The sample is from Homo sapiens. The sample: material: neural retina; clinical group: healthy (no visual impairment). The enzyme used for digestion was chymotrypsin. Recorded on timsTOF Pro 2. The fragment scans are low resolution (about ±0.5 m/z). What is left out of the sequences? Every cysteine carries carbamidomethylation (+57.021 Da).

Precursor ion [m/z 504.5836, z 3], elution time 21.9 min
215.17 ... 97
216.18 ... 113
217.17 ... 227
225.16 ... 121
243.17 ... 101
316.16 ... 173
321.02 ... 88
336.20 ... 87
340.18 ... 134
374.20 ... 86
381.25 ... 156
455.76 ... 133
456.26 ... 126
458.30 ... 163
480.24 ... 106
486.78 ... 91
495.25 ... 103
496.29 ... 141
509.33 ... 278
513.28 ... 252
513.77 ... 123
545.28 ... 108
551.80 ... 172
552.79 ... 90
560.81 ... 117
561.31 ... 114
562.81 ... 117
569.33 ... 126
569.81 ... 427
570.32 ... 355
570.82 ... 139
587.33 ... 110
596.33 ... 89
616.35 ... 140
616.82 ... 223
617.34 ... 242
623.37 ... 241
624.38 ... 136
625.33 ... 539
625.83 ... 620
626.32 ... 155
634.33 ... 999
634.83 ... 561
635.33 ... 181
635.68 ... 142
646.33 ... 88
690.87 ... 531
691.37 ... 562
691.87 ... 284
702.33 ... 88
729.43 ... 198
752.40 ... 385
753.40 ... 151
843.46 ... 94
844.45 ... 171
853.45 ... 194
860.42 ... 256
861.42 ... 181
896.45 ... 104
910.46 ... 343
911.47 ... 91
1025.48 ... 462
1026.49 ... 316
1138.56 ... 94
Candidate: MLELDGTENKSKF (confidence 50%) or MIELDGTENKSKF (confidence 50%)
Measured neutral mass: 1510.729 Da
Peak labels, taking the likeliest candidate:
- 634.33: y11++
- 625.33: y11-H2O++
- 690.87: y12++
- 1025.48: y9+
- 569.81: y10++
- 752.40: y6+
- 910.46: y8+
- 1026.49: y9+ 13C
- 509.33: y4+
- 513.28: y9++
- 623.37: y5+
- 217.17: a2+
- 853.45: y7+
- 381.25: y3+
- 753.40: y6+ 13C
- 455.76: y8++
- 1138.56: y10+
- 911.47: y8+ 13C
- 374.20: b3+